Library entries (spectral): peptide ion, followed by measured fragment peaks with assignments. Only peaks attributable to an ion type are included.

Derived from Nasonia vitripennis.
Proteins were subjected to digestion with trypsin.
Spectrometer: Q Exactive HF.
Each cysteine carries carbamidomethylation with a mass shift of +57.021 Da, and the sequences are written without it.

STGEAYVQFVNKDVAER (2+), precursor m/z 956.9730
136.0756 | 11 "Imm-Y"
175.1184 | 27 "y1+"
187.0712 | 6 "int GE"
189.0861 | 7 "b2+"
228.0972 | 9 "b3-H2O+"
258.1084 | 20 "int GEA"
304.1604 | 6 "y2+"
357.1369 | 11 "b4-H2O+"
375.1490 | 12 "b4+"
375.1985 | 17 "y3+"
428.1756 | 20 "b5-H2O+"
446.1874 | 17 "b5+"
474.2662 | 38 "y4+"
581.2559 | 10 "a6+"
589.2926 | 19 "y5+"
591.2393 | 16 "b6-H2O+"
603.3135 | 9 "y10++"
609.2485 | 21 "b6+"
652.8502 | 13 "y11++"
690.3093 | 8 "b7-H2O+"
708.3181 | 14 "b7+"
717.3877 | 14 "y6+"
734.3825 | 18 "y12++"
769.8979 | 22 "y13++"
831.4288 | 39 "y7+"
836.3788 | 8 "b8+"
862.9336 | 17 "y15++"
913.4586 | 7 "y16++"
930.5002 | 40 "y8+"
947.9601 | 12 "prec-H2O++"
948.4644 | 23 "prec-NH3++"
1077.5658 | 74 "y9+"
1188.6074 | 21 "y10-NH3+"
1205.6237 | 100 "y10+"
1304.6942 | 64 "y11+"
1439.6875 | 8 "b13+"
1440.6812 | 8 "b13+ isotope"
1467.7570 | 35 "y12+"
How sure: 99%

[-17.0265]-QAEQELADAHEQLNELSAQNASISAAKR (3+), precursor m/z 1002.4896
240.0976 | 13 "int EQ-H2O"
244.0923 | 13 "int NE"
258.1078 | 36 "int EQ"
312.1187 | 19 "b3+"
329.1452 | 14 "int AEQ"
357.1797 | 9 "int LNE"
387.1497 | 9 "int EQE"
440.1768 | 38 "b4+"
445.2891 | 10 "y4+"
532.3199 | 39 "y5+"
552.1934 | 9 "b5-NH3+"
558.8083 | 13 "y11++"
569.2195 | 100 "b5+"
602.3233 | 20 "y12++"
645.4031 | 20 "y6+"
658.8676 | 12 "y13++"
682.3027 | 43 "b6+"
732.4364 | 61 "y7+"
753.3422 | 19 "b7+"
803.4735 | 55 "y8+"
845.3698 | 53 "b15++"
900.4858 | 11 "y9-NH3+"
917.5148 | 90 "y9+"
965.5068 | 10 "y18++"
996.4954 | 11 "prec-H2O+++"
996.8179 | 20 "prec-NH3+++"
1028.5430 | 16 "y10-NH3+"
1034.0272 | 21 "y19++"
1045.5724 | 57 "y10+"
1069.5570 | 19 "y20++"
1076.4766 | 12 "b10+"
1099.5792 | 9 "y11-NH3+"
1116.6129 | 50 "y11+"
1127.0645 | 28 "y21++"
1137.5068 | 10 "b21++"
1154.0787 | 11 "y22-NH3++"
1162.5874 | 43 "y22++"
1186.6169 | 18 "y12-NH3+"
1203.6415 | 96 "y12+"
1219.1301 | 26 "y23++"
1283.6400 | 15 "y24++"
1316.7416 | 22 "y13+"
1333.5621 | 31 "b12+"
1446.6509 | 40 "b13+"
1560.7068 | 20 "b14+"
1689.7356 | 34 "b15+"
1802.8328 | 23 "b16+"
How sure: 99%

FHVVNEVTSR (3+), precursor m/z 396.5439
84.0448 | 7 "Imm-E-H2O"
87.0557 | 5 "Imm-N"
102.0551 | 17 "Imm-E"
110.0714 | 5 "Imm-H"
120.0809 | 9 "Imm-F"
158.0926 | 7 "y1-NH3+"
175.1190 | 21 "y1+"
186.1232 | 18 "int VN-CO"
189.0869 | 4 "int TS"
214.1187 | 7 "int VN"
245.1245 | 4 "y2-NH3+"
257.1382 | 4 "a2+"
262.1505 | 13 "y2+"
285.1337 | 30 "b2+"
345.1873 | 5 "y3-H2O+"
346.1712 | 4 "y3-NH3+"
363.1974 | 100 "y3+"
384.2020 | 26 "b3+"
462.2652 | 18 "y4+"
483.2704 | 9 "b4+"
573.2960 | 2 "y5-H2O+"
591.3071 | 4 "y5+"
597.3133 | 12 "b5+"
709.3307 | 3 "b6-NH3+"
726.3555 | 21 "b6+"
How sure: 99%

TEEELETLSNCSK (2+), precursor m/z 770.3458
129.1019 | 55 "y1-H2O+"
147.1120 | 12 "y1+"
203.1021 | 67 "a2+"
231.0963 | 100 "b2+"
234.1441 | 7 "y2+"
241.0804 | 21 "int EE-H2O"
243.1326 | 9 "int EL"
259.0906 | 44 "int EE"
354.1647 | 9 "int EEL-H2O"
360.1407 | 44 "b3+"
372.1757 | 8 "int EEL"
388.1346 | 7 "int EEE"
394.1731 | 20 "y3+"
461.1861 | 10 "a4+"
471.1673 | 11 "b4-H2O+"
489.1791 | 38 "b4+"
508.2163 | 29 "y4+"
578.2236 | 9 "y5-NH3+"
584.2552 | 21 "b5-H2O+"
595.2482 | 79 "y5+"
602.2657 | 7 "b5+"
708.3315 | 48 "y6+"
809.3761 | 100 "y7+"
938.4193 | 90 "y8+"
1051.5046 | 52 "y9+"
1180.5363 | 24 "y10+"
1309.5848 | 44 "y11+"
How sure: 99%

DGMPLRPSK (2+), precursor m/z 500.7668
70.0658 | 23 "Imm-P"
84.0812 | 28 "Imm-K-NH3"
86.0969 | 34 "Imm-L/I"
104.0531 | 100 "Imm-M"
112.0872 | 4 "Imm-R-NH3"
129.1022 | 38 "y1-H2O+"
130.0861 | 10 "y1-NH3+"
147.1126 | 17 "y1+"
173.0551 | 7 "b2+"
276.1020 | 5 "a3+"
304.0974 | 4 "b3+"
331.1961 | 5 "y3+"
340.2160 | 3 "y6-H2O++"
349.2207 | 65 "y6++"
367.2437 | 5 "int PLR"
414.7399 | 4 "y7++"
443.2529 | 5 "y8++"
487.2990 | 4 "y4+"
600.3858 | 5 "y5+"
697.4355 | 74 "y6+"
How sure: 99%